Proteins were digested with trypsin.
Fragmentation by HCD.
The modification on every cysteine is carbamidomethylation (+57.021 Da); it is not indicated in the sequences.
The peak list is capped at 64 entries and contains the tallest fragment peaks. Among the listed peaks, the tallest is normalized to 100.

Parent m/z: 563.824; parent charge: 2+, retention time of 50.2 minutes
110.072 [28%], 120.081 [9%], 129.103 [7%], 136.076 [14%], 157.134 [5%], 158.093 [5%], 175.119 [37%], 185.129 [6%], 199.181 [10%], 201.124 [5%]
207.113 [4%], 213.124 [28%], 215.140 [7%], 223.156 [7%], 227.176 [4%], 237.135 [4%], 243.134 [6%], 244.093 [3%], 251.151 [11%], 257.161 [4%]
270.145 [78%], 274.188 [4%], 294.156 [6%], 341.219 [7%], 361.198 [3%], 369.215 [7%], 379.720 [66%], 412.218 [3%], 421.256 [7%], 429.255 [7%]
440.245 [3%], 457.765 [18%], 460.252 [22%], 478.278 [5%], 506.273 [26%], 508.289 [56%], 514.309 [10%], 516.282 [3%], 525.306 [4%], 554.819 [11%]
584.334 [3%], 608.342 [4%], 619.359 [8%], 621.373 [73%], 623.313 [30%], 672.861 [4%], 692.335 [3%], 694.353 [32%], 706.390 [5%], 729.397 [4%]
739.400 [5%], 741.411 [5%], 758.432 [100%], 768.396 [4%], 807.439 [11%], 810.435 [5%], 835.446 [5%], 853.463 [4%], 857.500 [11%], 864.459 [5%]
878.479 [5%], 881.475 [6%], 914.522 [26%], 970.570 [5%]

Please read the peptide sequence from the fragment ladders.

Precursor m/z 563.824, charge 2+, neutral mass 1125.633 Da.

With water plus a proton (19.018) as the starting point, the y ladder from the C-terminus reads:
y1 175.119: +156.101 = R
y2 274.188: +99.069 = V
y3 421.256: +147.068 = F
y4 508.289: +87.033 = S
y5 621.373: +113.084 = L/I
y6 758.432: +137.059 = H
y7 857.500: +99.068 = V
y8 914.522: +57.022 = G
Gap between the last y ion and the whole peptide (MH+): 212.12 = an unresolved gap

Start at 1.007 (a proton) and follow the b series from the N-terminus:
b 213.124: +212.117 = an unresolved gap
b 270.145: +57.021 = G
b 369.215: +99.070 = V
b 506.273: +137.058 = H
b 619.359: +113.086 = L/I
b 706.390: +87.031 = S
b 853.463: +147.073 = F
Subtract the last b ion from the whole peptide (MH+, less water): 255.17 = a gap that may be R + V (this step gives no order)

Combined: [212.117 Da]GVHLSFVR. These steps give only the mass of each gap. L is written for L/I.

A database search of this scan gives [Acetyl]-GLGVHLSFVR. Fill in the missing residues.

[Acetyl]-GL weighs 212.116, for the gap of 212.117.
Total: 1125.629 Da calculated, 1125.633 Da from the precursor.

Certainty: 99%
Ion assignments: {"y1": 175.119, "y2": 274.188, "y3": 421.256, "y4": 508.289, "y5": 621.373, "y6": 758.432, "y6^2": 379.720, "y7": 857.500, "y7^2": 429.255, "y8": 914.522, "y8^2": 457.765, "y9^2": 514.309, "b2": 213.124, "b3": 270.145, "b4": 369.215, "b5": 506.273, "b6": 619.359, "b7": 706.390, "b8": 853.463, "y1-17": 158.093, "y2-17": 257.161, "y6-17": 741.411, "b8-18": 835.446, "a2": 185.129, "a4": 341.219, "a5": 478.278, "prec-18^2": 554.819, "int. LS": 201.124, "int. HL-28": 223.156, "int. VH": 237.135, "int. HL": 251.151, "int. GVH": 294.156, "immonium H": 110.072, "immonium F": 120.081}